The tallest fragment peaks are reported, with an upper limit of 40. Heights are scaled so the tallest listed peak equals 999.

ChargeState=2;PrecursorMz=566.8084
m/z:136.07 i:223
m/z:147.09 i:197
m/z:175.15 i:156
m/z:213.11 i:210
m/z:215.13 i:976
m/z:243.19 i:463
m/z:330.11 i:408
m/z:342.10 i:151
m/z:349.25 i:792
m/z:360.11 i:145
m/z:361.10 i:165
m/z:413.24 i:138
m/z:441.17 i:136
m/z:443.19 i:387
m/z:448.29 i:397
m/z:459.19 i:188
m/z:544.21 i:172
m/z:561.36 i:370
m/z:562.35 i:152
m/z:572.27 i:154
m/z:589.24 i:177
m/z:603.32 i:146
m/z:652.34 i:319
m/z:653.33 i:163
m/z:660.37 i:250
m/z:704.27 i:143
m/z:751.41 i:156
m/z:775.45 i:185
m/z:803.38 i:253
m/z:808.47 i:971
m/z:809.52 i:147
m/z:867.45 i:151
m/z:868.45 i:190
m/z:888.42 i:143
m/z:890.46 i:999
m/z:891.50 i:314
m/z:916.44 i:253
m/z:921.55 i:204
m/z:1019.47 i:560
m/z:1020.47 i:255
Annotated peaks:
m/z 147.09: y1
m/z 349.25: y3
m/z 448.29: y4
m/z 561.36: y5
m/z 660.37: y6
m/z 775.45: y7
m/z 890.46: y8
m/z 1019.47: y9
m/z 243.19: b2
m/z 572.27: b5
m/z 867.45: b8-H2O
m/z 215.13: a2
m/z 330.11: a3
m/z 562.35: y5 iso1
m/z 891.50: y8 iso1
m/z 1020.47: y9 iso1
Shortlist:
* IEDDVLVTTK (confident, 99%)
Mods: none
Formula: C49H85N11O19
Precursor mass error: -0.1 ppm
Bonds covered: 8 of 9
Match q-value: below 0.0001
Protein's organism: Trichodesmium erythraeum
Observed mass: 1131.602 Da
Order not fixed by the main ion series: none

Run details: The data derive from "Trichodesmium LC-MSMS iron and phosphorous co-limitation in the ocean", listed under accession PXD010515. Sample source (organism): Trichodesmium erythraeum IMS101. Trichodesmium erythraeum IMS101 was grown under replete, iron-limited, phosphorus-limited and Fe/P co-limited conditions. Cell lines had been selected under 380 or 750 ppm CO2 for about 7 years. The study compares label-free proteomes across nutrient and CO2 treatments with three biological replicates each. Conditions of this sample: strain: IMS101. For digestion, trypsin was used. Instrument: Orbitrap Fusion. Fragment m/z values are accurate only to about 0.5.